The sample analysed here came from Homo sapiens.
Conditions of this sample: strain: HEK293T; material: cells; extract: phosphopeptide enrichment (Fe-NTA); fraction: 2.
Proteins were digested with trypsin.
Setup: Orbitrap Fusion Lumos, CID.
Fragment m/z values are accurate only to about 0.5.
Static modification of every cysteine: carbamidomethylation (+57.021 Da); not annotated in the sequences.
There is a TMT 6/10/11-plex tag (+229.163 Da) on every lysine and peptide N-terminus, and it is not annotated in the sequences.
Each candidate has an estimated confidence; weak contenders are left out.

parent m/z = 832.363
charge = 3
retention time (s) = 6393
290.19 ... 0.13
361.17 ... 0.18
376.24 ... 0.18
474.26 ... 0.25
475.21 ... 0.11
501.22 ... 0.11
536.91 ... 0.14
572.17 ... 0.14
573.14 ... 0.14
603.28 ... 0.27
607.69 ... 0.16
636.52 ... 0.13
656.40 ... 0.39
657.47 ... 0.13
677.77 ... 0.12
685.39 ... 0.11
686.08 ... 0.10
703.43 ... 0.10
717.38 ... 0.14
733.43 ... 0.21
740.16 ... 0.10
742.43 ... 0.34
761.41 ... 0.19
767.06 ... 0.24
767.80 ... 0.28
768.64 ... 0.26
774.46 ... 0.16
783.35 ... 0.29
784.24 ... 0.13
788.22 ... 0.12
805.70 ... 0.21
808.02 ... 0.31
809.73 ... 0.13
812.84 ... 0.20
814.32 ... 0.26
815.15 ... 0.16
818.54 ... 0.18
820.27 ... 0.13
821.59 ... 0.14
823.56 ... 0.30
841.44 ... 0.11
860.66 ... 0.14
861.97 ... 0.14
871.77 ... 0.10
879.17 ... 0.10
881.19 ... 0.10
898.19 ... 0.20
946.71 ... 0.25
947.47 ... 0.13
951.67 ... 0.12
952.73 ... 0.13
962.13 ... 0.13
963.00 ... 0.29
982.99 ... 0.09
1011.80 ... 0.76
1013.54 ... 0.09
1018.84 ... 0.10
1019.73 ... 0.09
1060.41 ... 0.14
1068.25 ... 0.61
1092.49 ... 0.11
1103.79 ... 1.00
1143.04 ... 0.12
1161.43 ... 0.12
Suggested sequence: VGS[Phospho]ESEDEDLLS[Phospho]ELELADR (prob. 65%); alternatively VGSES[Phospho]EDEDLLS[Phospho]ELELADR (prob. 25%)
Positional isomers that this scan does not fully resolve.
Organism: Homo sapiens | Observed mass: 2494.067 Da
Fragment matches (first sequence): y(2) at 290.19 | y(3) at 361.17 | y(4) at 474.26 | y(5) at 603.28 | b(7) at 1013.54 | b(10)^2+ at 686.08 | b(15)^2+ at 1011.80 | b(16)^2+ at 1068.25 | b(17)^2+ at 1103.79 | b(13)-98^2+ at 841.44 | y(4) 13C at 475.21